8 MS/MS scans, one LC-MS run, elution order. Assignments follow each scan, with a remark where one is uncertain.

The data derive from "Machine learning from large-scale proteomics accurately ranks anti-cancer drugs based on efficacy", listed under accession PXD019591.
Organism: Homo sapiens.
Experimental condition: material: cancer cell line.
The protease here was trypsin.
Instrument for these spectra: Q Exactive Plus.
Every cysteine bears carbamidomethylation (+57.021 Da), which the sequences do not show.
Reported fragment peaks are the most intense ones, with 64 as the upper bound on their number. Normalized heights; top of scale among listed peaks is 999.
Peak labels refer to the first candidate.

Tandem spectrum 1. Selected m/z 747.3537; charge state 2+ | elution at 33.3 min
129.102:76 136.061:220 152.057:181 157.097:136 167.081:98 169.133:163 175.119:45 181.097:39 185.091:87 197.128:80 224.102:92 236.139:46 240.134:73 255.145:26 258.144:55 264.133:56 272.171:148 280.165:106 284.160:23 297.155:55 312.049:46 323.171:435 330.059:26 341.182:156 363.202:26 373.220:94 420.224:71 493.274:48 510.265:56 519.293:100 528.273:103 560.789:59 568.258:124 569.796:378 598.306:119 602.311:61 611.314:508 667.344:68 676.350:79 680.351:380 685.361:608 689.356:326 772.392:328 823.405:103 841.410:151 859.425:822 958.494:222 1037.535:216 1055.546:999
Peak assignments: 175.119 is y1 +R | 272.171 is y2 +P | 373.220 is y3 +T | 685.361 is y6 +PSQ | 772.392 is y7 +S | 859.425 is y8 +S | 958.494 is y9 +V | 1055.546 is y10 +P | 528.273 is y10^2 | 157.097 is b2 +VG | 258.144 is b3 +T | 255.145 is y2-NH3 | 667.344 is y6-H2O | 841.410 is y8-H2O | 1037.535 is y10-H2O | 569.796 is y11-H3PO4^2 | 240.134 is b3-H2O | 341.182 is b4-H3PO4 | 129.102 is a2 | 167.081 is int(SP-H2O) | 169.133 is int(PV-CO) | 185.091 is int(SP) | 197.128 is int(PV) | 284.160 is int(PVS)
Hits:
- VGTT[Phospho]PVSSPSQTPR (confidence 0.99)
Mods: phosphorylation on T4
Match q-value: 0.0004
Source protein: Neurobeachin-like protein 2 (NBEAL2, Q6ZNJ1)
Observed mass: 1492.693 Da
Residues whose order the peaks leave open: V1-G2, P9-Q11

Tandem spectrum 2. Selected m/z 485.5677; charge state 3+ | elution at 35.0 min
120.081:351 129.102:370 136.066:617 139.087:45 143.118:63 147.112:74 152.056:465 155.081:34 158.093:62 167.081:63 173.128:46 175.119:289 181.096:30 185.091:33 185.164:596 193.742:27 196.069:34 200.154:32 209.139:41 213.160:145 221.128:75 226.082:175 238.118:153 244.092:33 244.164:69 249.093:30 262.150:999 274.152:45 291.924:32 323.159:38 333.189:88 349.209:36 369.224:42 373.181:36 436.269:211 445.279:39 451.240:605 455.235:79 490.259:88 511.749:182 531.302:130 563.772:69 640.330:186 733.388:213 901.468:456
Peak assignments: 175.119 is y1 +R | 262.150 is y2 +S | 490.259 is y4 +LD | 733.388 is y6 +DK | 901.468 is y8 +PA | 451.240 is y8^2 | 213.160 is b2 +VL | 158.093 is y1-NH3 | 185.164 is a2 | 167.081 is int(SP-H2O) | 185.091 is int(SP) | 640.330 is int(PADKLD)
Hits:
- VLS[Phospho]SSPADKLDSR (confidence 0.55)
- VLSSS[Phospho]PADKLDSR (confidence 0.25)
- VLSS[Phospho]SPADKLDSR (confidence 0.15)
Source protein: Pumilio homolog 2 (PUM2, Q8TB72)
Observed mass: 1453.681 Da

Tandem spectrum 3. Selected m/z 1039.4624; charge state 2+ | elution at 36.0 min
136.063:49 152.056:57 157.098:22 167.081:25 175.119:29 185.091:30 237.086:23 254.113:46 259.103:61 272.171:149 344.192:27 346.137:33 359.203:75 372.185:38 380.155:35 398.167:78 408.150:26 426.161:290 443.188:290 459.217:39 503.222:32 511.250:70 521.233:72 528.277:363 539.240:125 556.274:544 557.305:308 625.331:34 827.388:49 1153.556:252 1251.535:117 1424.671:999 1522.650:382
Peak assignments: 175.119 is y1 +R | 272.171 is y2 +P | 359.203 is y3 +S | 557.305 is y5 +PT | 1251.535 is y13 | 1522.650 is y16 +PSS | 185.091 is b2 +PS | 443.188 is b5 +SGN | 556.274 is b6 +I | 827.388 is b9 +PSS | 1153.556 is y13-H3PO4 | 1424.671 is y16-H3PO4 | 167.081 is b2-H2O | 254.113 is b3-H2O | 426.161 is b5-NH3 | 539.240 is b6-NH3 | 157.098 is a2 | 528.277 is a6 | 259.103 is int(SGN) | 346.137 is int(SSGN) | 372.185 is int(SGNI)
Hits:
- PSSGNIPSSPTASGGGS[Phospho]PTSPR (confidence 0.70)
- PSSGNIPSSPTAS[Phospho]GGGSPTSPR (confidence 0.15)
Source protein: Bridging integrator 2 (BIN2, Q9UBW5)
Observed mass: 2076.910 Da

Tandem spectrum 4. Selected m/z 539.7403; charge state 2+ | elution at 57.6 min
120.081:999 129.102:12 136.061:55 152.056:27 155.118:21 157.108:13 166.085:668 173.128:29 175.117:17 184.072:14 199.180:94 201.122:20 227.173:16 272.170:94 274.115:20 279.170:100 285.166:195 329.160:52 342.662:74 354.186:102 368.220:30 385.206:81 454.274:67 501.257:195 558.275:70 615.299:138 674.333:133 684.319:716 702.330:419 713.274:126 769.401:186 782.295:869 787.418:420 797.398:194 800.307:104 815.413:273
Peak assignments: 166.085 is y1 +F | 279.170 is y2 +L | 285.166 is b2 +RQ | 713.274 is b6 | 800.307 is b7 +S | 354.186 is b3-H3PO4 | 501.257 is b4-H3PO4 | 558.275 is b5-H3PO4 | 615.299 is b6-H3PO4 | 702.330 is b7-H3PO4 | 782.295 is b7-H2O | 815.413 is b8-H3PO4 | 173.128 is int(SL-CO) | 201.122 is int(SL) | 120.081 is immonium F
Hits:
- RQS[Phospho]FGGSLF (confidence 0.99)
Mods: phosphorylation on S3
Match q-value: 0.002
Source protein: AT-rich interactive domain-containing protein 3A (ARID3A, Q99856)
Observed mass: 1077.466 Da
Cleavage: one end was not made by the enzyme
Residues whose order the peaks leave open: R1-Q2, S3-G6

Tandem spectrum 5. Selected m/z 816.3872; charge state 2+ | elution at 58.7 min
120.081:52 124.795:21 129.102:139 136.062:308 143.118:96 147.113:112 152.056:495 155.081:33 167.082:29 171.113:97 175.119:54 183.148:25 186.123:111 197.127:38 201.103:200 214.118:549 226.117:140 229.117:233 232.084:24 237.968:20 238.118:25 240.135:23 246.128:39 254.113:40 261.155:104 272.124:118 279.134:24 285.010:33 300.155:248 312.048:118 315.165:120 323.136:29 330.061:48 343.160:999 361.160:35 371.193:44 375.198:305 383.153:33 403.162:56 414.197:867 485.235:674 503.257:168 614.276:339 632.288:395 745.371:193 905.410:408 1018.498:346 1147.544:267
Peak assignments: 147.113 is y1 +K | 261.155 is y2 +N | 375.198 is y3 +N | 503.257 is y4 +Q | 905.410 is y7 +CLE | 1018.498 is y8 +L | 1147.544 is y9 +E | 214.118 is b2 +[Carbamyl]-AV | 343.160 is b3 +E | 414.197 is b4 +A | 485.235 is b5 +A | 614.276 is b6 +E | 129.102 is y1-H2O | 186.123 is a2 | 315.165 is a3 | 229.117 is int(VE) | 254.113 is int(EAA-H2O) | 272.124 is int(EAA) | 300.155 is int(VEA) | 371.193 is int(LEQ) | 403.162 is int(ELC)
Hits:
- [Carbamyl]-AVEAAELCLEQNNK (confidence 0.90)
Mods: carbamylation on the N-terminus
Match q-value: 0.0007
Source protein: Uroporphyrinogen-III synthase (Mgu, P10746)
Observed mass: 1630.760 Da
Residues whose order the peaks leave open: A1-V2, C8-E10

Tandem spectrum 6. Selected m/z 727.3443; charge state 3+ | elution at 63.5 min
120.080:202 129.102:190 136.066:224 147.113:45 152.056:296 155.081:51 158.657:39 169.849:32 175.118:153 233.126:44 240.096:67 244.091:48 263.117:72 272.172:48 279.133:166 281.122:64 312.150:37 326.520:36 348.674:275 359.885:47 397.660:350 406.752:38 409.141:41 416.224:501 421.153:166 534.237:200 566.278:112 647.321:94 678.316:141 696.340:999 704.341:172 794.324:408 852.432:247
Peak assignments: 175.118 is y1 +R | 416.224 is y4 +PGS | 794.324 is y8 | 397.660 is y8^2 | 421.153 is b3 +PYC | 534.237 is b4 +L | 647.321 is b5 +L | 704.341 is b6 +G | 696.340 is y8-H3PO4 | 348.674 is y8-H3PO4^2 | 852.432 is y10-H3PO4 | 233.126 is a2 | 155.081 is int(PG)
Hits:
- PYCLLGIEQGVGVPGGS[Phospho]PGSR (confidence 0.90)
Mods: phosphorylation on S17
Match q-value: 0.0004
Source protein: Protein unc-13 homolog D (UNC13D, Q70J99)
Observed mass: 2179.011 Da
Cleavage: one end was not made by the enzyme
Residues whose order the peaks leave open: P1-C3, I7-V13, P14-S17, P18-S20

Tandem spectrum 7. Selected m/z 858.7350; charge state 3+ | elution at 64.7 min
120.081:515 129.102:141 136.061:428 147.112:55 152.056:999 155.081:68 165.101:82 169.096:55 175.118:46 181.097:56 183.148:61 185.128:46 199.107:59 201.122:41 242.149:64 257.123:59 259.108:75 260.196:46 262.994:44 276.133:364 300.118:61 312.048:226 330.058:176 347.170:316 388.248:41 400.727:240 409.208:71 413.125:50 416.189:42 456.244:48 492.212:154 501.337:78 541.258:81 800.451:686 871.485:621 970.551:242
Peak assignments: 147.112 is y1 +K | 260.196 is y2 +L | 501.337 is y4 +IQ | 800.451 is y7 +PSD | 400.727 is y7^2 | 871.485 is y8 +A | 970.551 is y9 +V | 276.133 is b2 +FQ | 347.170 is b3 +A | 129.102 is y1-H2O | 259.108 is b2-NH3 | 169.096 is int(AP) | 185.128 is int(AL) | 242.149 is int(IQ) | 300.118 is int(SPN[Deamidated]) | 541.258 is int(PSDIQ) | 120.081 is immonium F
Hits:
- FQALS[Phospho]MQSSPN[Deamidated]GQFVAPSDIQLK (confidence 0.75)
- FQALS[Phospho]MQSSPNGQ[Deamidated]FVAPSDIQLK (confidence 0.05)
Source protein: Zinc finger MYM-type protein 2 (ZMYM2, Q9UBW7)
Observed mass: 2573.183 Da

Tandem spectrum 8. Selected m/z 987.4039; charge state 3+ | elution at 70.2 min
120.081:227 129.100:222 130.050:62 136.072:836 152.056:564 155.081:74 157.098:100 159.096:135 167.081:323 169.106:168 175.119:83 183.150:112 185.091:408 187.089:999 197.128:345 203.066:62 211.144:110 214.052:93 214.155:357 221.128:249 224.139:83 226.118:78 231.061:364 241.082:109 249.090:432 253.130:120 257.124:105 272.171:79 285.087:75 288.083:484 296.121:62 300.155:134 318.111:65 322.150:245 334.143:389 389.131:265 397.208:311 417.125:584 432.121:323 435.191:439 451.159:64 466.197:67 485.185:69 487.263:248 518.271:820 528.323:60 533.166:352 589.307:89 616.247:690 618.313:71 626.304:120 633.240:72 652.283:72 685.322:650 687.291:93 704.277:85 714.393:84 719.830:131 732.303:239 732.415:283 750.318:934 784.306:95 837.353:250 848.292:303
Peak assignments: 285.087 is y2 +S[Phospho]V | 432.121 is y3 +M[Oxidation] | 533.166 is y4 +T | 848.292 is y7 +PSM | 231.061 is b2 +DD | 288.083 is b3 +G | 417.125 is b4 +E | 334.143 is y3-H3PO4 | 435.191 is y4-H3PO4 | 750.318 is y7-H3PO4 | 837.353 is y8-H3PO4 | 203.066 is a2 | 389.131 is a4 | 300.155 is int(GEL) | 120.081 is immonium F
Hits:
- DDGELGGNFLHSFQNDNYSPSMTM[Oxidation]S[Phospho]V as its M+2 isotope (confidence 0.70)
- DDGELGGNFLHSFQNDN[Deamidated]YSPSMTM[Oxidation]S[Phospho]V as its M+1 isotope (confidence 0.05)
- DDGELGGNFLHSFQN[Deamidated]DNYSPSMTM[Oxidation]S[Phospho]V as its M+1 isotope (confidence 0.05)
Source protein: Single-stranded DNA-binding protein 3 (SSBP3, Q9BWW4)
Observed mass: 2959.190 Da (M+2 peak)